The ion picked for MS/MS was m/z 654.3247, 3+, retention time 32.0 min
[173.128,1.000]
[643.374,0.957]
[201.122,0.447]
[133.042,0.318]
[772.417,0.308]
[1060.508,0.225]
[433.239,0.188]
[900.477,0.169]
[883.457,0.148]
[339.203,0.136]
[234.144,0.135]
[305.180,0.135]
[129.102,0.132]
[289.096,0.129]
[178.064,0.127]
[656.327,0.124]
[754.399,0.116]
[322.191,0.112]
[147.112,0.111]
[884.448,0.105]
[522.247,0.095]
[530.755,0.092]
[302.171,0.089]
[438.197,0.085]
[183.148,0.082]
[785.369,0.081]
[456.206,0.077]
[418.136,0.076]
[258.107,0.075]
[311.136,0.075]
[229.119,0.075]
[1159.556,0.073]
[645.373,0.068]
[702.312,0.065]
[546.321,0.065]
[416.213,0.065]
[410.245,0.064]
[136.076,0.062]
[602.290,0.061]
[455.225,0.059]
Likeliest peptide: SITNGTVEVC(cam)QEPIQASK [almost certain, 99%]
Share of listed intensity explained: 87% | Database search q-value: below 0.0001 | Protein: SWI/SNF chromatin remodeling complex subunit swsn-7 (swsn-7, Q09441) | Taxon: Caenorhabditis elegans
Marked peaks:
147.112  y1
234.144  y2
305.180  y3
433.239  y4
546.321  y5
643.374  y6
322.191  y6++
772.417  y7
900.477  y8
1060.508  y9
530.755  y9++
201.122  b2
302.171  b3
416.213  b4
129.102  y1-H2O
754.399  y7-H2O
522.247  y9-NH3++
455.225  b5-H2O
456.206  b5-NH3
656.327  b7-NH3
785.369  b8-NH3
883.457  b9-H2O
173.128  a2
229.119  internal-VE
258.107  internal-QE
289.096  internal-C(cam)Q
339.203  internal-PIQ
418.136  internal-C(cam)QE
133.042  Imm-C(cam)

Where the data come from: organism=Caenorhabditis elegans. Digestion protease: trypsin. Mass spectrometer: Orbitrap Exploris 480. Fragmentation method: HCD.